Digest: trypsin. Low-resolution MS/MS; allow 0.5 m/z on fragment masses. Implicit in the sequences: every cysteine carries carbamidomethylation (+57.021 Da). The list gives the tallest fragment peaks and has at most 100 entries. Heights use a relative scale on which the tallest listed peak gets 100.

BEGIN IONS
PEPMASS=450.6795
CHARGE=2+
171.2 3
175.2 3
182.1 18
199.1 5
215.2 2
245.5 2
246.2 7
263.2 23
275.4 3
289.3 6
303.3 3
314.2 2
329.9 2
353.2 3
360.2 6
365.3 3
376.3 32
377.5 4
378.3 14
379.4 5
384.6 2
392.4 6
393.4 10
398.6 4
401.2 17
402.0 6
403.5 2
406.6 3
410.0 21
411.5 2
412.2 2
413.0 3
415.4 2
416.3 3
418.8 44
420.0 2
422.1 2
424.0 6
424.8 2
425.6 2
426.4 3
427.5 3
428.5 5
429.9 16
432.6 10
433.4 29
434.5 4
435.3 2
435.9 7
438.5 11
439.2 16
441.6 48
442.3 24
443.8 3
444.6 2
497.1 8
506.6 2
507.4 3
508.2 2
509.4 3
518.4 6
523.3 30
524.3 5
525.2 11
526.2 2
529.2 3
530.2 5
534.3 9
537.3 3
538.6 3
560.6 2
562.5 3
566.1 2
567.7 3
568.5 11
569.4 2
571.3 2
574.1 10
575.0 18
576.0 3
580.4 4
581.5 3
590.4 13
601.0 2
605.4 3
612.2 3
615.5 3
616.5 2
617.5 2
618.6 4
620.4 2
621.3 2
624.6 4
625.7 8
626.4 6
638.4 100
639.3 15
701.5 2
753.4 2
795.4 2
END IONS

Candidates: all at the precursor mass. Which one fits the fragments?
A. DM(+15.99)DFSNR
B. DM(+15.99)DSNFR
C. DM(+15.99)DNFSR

Option A, DM(+15.99)DFSNR. Per candidate, the matched b and y ions number 10 for A, 7 for B and 7 for C.

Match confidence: 0.99
Marked peaks: [(175.2, "y1"), (263.2, "b2"), (289.3, "y2"), (360.2, "b3-H2O"), (376.3, "y3"), (377.5, "y3 isotope"), (378.3, "b3"), (379.4, "b3 isotope"), (393.4, "y6++"), (441.6, "prec-H2O++"), (523.3, "y4"), (524.3, "y4 isotope"), (525.2, "b4"), (526.2, "b4 isotope"), (612.2, "b5"), (638.4, "y5"), (639.3, "y5 isotope")]